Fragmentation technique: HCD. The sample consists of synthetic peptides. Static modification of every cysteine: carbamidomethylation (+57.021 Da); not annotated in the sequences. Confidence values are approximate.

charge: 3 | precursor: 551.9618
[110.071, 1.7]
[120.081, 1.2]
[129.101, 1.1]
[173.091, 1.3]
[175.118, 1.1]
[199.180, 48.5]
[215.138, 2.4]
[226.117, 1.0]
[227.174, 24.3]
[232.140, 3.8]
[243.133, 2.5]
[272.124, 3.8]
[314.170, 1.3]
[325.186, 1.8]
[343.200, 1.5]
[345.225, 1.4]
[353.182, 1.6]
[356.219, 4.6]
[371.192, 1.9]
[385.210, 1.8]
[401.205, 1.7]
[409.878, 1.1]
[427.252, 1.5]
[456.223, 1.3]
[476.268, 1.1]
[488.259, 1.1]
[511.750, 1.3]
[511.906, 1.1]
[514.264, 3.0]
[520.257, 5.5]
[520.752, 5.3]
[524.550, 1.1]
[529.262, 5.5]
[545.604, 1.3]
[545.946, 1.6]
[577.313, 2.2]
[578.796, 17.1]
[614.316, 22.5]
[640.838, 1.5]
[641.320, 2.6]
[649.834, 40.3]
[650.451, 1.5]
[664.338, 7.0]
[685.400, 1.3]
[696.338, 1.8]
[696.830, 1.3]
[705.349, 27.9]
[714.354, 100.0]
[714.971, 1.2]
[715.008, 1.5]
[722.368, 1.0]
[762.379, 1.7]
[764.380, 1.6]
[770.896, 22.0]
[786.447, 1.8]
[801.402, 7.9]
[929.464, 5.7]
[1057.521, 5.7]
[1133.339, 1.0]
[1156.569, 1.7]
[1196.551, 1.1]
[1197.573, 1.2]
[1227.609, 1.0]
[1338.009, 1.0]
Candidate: LLEAAVQQHSTMIGR
Match confidence: very strong
PTMs: none; Calculated mass: 1652.8668 Da; Precursor error: -2.0 ppm; Explained intensity: 91%; Bond coverage: 14 of 14; Neutral mass: 1652.864 Da; Order not shown by the fragments: none
Peak annotations: imm(H) (110.07); y1 (175.12); a2 (199.18); int(LE-CO) (215.14); b2 (227.17); y2 (232.14); int(LE) (243.13); int(EAA) (272.12); int(LEA) (314.17); y3 (345.23); b3 (356.22); int(EAAV) (371.19); int(LEAA) (385.21); y7^2+ (401.21); b4 (427.25); y8-H2O^2+ (456.22); y4 (476.27); y14^3+ (514.26); y9-H2O^2+ (520.26); y9-NH3^2+ (520.75); y9^2+ (529.26); y5 (577.31); y10^2+ (578.80); y11^2+ (614.32); y12-NH3^2+ (641.32); y12^2+ (649.83); y6 (664.34); y13-H2O^2+ (705.35); y13^2+ (714.35); y14-NH3^2+ (762.38); y14^2+ (770.90); y7 (801.40); y8 (929.46); y9 (1057.52); y11 (1227.61)